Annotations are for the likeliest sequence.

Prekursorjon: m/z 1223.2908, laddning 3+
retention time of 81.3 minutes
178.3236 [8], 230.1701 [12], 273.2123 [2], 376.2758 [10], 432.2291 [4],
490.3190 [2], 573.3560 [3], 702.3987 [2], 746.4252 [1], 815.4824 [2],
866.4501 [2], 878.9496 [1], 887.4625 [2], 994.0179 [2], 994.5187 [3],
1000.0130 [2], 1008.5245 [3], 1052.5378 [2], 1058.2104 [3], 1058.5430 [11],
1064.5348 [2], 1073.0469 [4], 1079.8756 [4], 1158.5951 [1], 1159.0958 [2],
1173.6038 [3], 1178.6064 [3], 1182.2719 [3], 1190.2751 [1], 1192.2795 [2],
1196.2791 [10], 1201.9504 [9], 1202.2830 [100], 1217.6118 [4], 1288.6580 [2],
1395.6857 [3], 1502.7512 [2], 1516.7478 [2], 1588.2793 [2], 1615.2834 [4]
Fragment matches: whole tag (230.1701) | y1 (376.2758) | b2 (432.2291) | y2 (490.3190) | y3-CH4SO (573.3560) | y4-CH4SO (702.3987) | y5-CH4SO (815.4824) | b13-NH3 2+ (878.9496) | b13 2+ (887.4625) | b15-NH3 2+ (1000.0130) | b15 2+ (1008.5245) | b16-NH3 2+ (1064.5348) | b16 2+ (1073.0469) | b9 (1288.6580)
Proposed peptides:
1. (+229.16)-SDLSRELEEISERLEEAGGATSAQIEM(+15.99)NK(+229.16) selected as M+1: probable, 85%
2. another sequence or form: unlikely, 15%
Molecular formula: C146[13C]8H258N40[15N]2O58S
Calculated monoisotopic mass: 3665.8460 Da
Intensity explained: 22%
Backbone bonds with an ion: 7 of 28
Measured neutral mass: 3666.851 Da (M+1 peak)
Order taken from the database: S1-D2, L3-E9, I10-R13, L14-E15, A17-M27

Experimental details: The biological material was derived from Mus musculus. Conditions of this sample: strain: C57BL/6J; material: quadriceps muscle; extract: TiO2 phosphopeptide enrichment (acetyl-lysine flow-through); sex: male; mixed groups: young, aged, aged + Corylin, pooled reference. The protein sample was treated with trypsin for digestion. Acquired on Orbitrap Fusion Lumos.